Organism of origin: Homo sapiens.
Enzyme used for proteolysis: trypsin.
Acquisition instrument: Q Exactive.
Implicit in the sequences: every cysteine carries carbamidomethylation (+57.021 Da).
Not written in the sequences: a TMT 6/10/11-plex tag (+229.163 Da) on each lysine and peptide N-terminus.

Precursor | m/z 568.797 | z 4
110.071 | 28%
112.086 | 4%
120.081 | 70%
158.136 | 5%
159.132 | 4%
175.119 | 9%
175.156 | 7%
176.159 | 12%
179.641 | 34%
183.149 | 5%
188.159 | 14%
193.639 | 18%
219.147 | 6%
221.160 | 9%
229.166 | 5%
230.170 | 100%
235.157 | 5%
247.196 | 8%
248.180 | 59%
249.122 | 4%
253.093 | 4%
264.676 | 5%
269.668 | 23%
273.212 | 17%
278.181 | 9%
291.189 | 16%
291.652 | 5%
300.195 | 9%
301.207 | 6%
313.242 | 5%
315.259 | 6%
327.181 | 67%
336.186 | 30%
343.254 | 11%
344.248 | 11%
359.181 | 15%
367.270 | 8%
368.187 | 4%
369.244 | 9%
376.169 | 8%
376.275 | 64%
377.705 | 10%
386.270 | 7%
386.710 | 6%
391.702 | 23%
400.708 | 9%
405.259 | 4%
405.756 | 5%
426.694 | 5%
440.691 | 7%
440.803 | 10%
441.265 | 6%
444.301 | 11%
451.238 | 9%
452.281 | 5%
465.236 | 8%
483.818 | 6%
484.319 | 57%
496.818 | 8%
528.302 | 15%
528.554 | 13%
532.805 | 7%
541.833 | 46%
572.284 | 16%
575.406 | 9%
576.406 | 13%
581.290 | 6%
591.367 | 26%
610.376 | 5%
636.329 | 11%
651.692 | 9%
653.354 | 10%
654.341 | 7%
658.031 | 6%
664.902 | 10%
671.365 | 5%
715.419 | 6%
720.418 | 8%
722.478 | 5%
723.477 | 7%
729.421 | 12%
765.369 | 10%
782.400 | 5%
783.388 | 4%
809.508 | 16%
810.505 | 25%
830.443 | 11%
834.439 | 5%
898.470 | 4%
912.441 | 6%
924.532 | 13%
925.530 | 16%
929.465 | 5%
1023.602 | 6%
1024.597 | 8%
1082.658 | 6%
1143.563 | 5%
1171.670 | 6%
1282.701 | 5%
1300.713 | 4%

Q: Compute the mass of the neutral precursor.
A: (m/z − 1.00728) × 4 = 2271.159 Da.

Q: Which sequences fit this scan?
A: RM(ox)S(ph)DEFVDSFKK
Confidence in the match: secure

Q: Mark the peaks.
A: 112.086 [Imm-R-NH3]; 120.081 [Imm-F]; 193.639 [b(1) 2+]; 230.170 [cleaved tag]; 359.181 [b(4)-H3PO4 2+]; 367.270 [y(2) 2+]; 376.275 [y(1)]; 386.270 [b(1)]; 440.803 [y(3) 2+]; 484.319 [y(4) 2+]; 541.833 [y(5) 2+]; 591.367 [y(6) 2+]; 664.902 [y(7) 2+]; 720.418 [y(8)-H2O 2+]; 729.421 [y(8) 2+]; 1082.658 [y(5)]

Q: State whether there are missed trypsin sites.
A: 2 found, after R1 and K11.

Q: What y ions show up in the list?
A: y1, y2, y3, y4, y5, y6, y7 and y8.

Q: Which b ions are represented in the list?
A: b1.

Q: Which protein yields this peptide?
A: Bcl2-associated agonist of cell death (BAD, Q92934), residues 116 to 127.